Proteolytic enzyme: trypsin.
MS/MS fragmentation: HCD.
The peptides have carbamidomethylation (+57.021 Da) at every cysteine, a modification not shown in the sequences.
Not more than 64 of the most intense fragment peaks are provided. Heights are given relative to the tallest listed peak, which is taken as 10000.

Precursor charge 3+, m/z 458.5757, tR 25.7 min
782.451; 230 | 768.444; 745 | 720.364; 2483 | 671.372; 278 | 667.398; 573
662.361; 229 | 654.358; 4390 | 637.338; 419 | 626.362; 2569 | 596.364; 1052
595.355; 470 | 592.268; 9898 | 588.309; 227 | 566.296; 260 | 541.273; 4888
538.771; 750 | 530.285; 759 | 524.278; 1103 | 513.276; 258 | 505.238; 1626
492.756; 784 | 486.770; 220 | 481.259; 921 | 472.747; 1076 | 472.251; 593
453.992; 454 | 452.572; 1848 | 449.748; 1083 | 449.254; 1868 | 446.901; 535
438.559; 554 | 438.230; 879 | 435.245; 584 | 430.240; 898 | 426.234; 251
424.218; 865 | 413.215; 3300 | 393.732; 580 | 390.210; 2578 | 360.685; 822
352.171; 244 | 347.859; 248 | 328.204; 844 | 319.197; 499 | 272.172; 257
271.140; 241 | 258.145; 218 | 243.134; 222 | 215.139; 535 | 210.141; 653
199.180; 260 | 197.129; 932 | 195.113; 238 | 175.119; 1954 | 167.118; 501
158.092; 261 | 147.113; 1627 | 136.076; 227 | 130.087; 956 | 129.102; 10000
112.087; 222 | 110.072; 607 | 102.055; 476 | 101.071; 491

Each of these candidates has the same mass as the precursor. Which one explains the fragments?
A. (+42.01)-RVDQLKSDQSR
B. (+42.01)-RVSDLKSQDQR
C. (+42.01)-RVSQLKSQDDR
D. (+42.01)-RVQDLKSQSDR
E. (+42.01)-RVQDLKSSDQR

Pick A, (+42.01)-RVDQLKSDQSR. Ion types: b and y; matched: 16 for A, 3 for B, 5 for C, 12 for D and 12 for E.

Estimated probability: 99%
Annotation:
101.071 → imm(Q)
112.087 → imm(R-17)
158.092 → y1-17
175.119 → y1
271.140 → b4^2+
352.171 → y6-17^2+
360.685 → y6^2+
390.210 → y3
413.215 → b3
435.245 → b7^2+
452.572 → p-18^3+
472.251 → y8-18^2+
472.747 → y8-17^2+
481.259 → y8^2+
492.756 → b8^2+
505.238 → y4
513.276 → a4
538.771 → y9^2+
541.273 → b4
588.309 → y10^2+
592.268 → y5
626.362 → a5
654.358 → b5
720.364 → y6
782.451 → b6